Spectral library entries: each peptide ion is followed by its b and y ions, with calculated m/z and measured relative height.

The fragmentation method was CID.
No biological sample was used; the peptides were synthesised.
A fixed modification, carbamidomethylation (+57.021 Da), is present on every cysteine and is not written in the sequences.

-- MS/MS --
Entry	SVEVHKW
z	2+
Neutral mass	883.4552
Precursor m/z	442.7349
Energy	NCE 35
187.108|350 b2
205.097|130 y1
285.163|10 y4^2+
316.150|160 b3
333.192|240 y2
340.690|520 b6^2+
349.685|490 y5^2+
399.219|130 y6^2+
415.219|50 b4
470.251|230 y3
552.278|170 b5
569.319|310 y4
680.373|390 b6
698.362|1000 y5

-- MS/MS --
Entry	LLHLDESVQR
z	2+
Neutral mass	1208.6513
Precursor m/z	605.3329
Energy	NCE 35
364.234|120 b3
477.318|50 b4
489.278|50 y4
492.249|1000 y8^2+
548.791|90 y9^2+
592.345|30 b5
618.321|70 y5
721.388|30 b6
733.348|220 y6
846.432|220 y7
983.490|50 y8
1035.547|10 b9

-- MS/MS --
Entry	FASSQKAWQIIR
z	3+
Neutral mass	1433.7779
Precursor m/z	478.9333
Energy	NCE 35
219.113|180 b2
288.203|20 y2
306.145|20 b3
358.216|20 y5^2+
401.287|80 y3
453.727|30 b8^2+
457.782|20 y7^2+
517.756|30 b9^2+
521.811|30 y8^2+
529.346|60 y4
565.327|150 y9^2+
574.298|10 b10^2+
608.844|1000 y10^2+
644.362|180 y11^2+
649.330|20 b6
715.425|20 y5
720.367|10 b7

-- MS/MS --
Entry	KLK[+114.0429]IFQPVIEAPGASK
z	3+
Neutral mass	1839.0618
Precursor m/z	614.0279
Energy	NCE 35
242.186|21 b2
372.742|43 b5^2+
386.714|64 y8^2+
436.771|319 b6^2+
459.256|128 y5
484.324|1000 b3
485.298|234 b7^2+
530.293|128 y6
534.832|851 b8^2+
548.803|21 y11^2+
591.374|489 b9^2+
597.408|85 b4
655.895|128 b10^2+
659.336|319 y7
691.414|128 b11^2+
739.940|21 b12^2+
744.477|106 b5
772.420|532 y8
803.969|21 b14^2+
856.491|64 y15^2+
871.488|43 y9
872.535|319 b6
968.541|319 y10
969.588|106 b7
1068.656|21 b8